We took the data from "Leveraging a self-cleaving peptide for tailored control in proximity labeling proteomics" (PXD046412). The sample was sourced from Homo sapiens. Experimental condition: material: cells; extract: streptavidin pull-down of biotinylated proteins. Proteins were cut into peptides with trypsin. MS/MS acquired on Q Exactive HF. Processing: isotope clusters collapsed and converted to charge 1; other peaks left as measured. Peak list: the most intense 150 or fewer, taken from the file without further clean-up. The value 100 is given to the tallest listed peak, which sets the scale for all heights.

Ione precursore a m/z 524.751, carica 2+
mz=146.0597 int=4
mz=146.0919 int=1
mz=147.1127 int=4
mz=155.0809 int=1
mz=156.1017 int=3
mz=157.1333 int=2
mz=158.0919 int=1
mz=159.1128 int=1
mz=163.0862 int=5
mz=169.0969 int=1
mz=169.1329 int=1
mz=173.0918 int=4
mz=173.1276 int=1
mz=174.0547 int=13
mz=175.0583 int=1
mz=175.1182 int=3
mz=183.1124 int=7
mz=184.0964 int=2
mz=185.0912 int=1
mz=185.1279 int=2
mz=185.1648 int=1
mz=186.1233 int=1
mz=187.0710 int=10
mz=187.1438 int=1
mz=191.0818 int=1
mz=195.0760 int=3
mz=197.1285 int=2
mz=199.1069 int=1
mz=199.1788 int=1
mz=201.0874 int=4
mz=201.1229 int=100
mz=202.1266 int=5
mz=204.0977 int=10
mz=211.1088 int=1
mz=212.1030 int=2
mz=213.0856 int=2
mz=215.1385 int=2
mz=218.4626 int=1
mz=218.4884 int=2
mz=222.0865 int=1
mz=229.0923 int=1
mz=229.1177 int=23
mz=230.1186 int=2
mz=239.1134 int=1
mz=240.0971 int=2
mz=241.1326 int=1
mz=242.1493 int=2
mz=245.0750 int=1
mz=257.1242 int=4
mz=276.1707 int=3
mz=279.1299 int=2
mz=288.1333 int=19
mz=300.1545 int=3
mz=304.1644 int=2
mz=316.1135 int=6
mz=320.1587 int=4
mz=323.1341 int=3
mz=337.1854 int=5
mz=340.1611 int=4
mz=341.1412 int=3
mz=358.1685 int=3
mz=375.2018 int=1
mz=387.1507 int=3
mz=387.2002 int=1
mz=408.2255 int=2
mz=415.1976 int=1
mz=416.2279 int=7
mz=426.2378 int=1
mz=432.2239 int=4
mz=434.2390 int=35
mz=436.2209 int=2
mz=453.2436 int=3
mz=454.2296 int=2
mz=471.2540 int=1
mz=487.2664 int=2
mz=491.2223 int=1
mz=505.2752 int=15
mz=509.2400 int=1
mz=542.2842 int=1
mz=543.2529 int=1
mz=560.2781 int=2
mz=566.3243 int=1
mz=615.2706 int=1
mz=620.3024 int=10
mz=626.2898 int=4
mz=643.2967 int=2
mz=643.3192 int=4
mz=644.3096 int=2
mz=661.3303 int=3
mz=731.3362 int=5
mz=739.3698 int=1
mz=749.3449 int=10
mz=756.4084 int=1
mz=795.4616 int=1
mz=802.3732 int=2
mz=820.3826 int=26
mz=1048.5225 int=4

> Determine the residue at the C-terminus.
K = lysine.

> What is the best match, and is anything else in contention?
DLAEDAPW[Trp->Kynurenin]K (highly likely)

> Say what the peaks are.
[(147.1127, "y1"), (337.1854, "y2"), (434.2390, "y3"), (505.2752, "y4"), (620.3024, "y5"), (749.3449, "y6"), (820.3826, "y7"), (229.1177, "b2"), (300.1545, "b3"), (320.1587, "y2-NH3"), (416.2279, "y3-H2O"), (487.2664, "y4-H2O"), (731.3362, "y6-H2O"), (802.3732, "y7-H2O"), (211.1088, "b2-H2O"), (201.1229, "a2"), (157.1333, "LA-CO internal"), (169.0969, "AP internal"), (173.0918, "AE-CO internal"), (185.1279, "LA internal"), (187.0710, "DA internal"), (201.0874, "AE internal"), (245.0750, "ED internal"), (288.1333, "PW[Trp->Kynurenin] internal"), (316.1135, "AED internal"), (387.1507, "AEDA internal"), (202.1266, "a2 isotope"), (230.1186, "b2 isotope")]

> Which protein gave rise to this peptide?
Filamin-A (FLNA, P21333), residues 34 to 42 (other genes whose proteins hold it: 2).